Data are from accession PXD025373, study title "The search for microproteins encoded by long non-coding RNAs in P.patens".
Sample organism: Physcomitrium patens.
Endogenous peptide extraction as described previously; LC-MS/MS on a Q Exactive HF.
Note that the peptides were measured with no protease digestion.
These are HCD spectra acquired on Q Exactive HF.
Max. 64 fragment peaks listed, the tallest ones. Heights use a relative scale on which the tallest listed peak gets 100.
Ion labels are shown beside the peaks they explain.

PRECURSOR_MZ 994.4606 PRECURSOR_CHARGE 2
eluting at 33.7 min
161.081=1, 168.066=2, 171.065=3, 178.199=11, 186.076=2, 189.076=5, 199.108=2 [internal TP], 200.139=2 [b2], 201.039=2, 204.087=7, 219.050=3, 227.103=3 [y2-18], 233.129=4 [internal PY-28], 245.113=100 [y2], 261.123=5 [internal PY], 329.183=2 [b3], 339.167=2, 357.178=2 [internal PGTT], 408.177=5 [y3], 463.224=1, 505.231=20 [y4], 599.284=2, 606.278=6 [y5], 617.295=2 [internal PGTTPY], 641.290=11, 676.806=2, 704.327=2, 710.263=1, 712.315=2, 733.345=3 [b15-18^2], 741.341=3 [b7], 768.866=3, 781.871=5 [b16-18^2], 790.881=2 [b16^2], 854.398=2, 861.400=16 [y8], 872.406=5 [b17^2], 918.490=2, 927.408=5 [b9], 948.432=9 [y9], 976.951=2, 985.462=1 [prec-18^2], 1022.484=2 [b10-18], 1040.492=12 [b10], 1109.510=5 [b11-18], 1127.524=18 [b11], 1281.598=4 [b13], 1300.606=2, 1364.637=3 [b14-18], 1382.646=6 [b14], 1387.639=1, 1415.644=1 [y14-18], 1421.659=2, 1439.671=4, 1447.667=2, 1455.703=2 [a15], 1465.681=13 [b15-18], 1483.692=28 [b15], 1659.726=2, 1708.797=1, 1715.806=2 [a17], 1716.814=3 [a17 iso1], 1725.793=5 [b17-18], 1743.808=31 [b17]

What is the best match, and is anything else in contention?
AKEPEGEGEISPGTTPYPE (99%)

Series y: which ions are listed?
y2, y3, y4, y5, y8 and y9.

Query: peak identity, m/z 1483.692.
The peak at m/z 1483.692 belongs to b15, i.e. the first 15 residues (AKEPEGEGEISPGTT), charge 1+.

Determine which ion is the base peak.
The peak at m/z 245.113 is y2: the last 2 residues (PE), charge 1+.

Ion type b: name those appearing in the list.
b2, b3, b7, b9, b10, b11, b13, b14, b15, b16 and b17.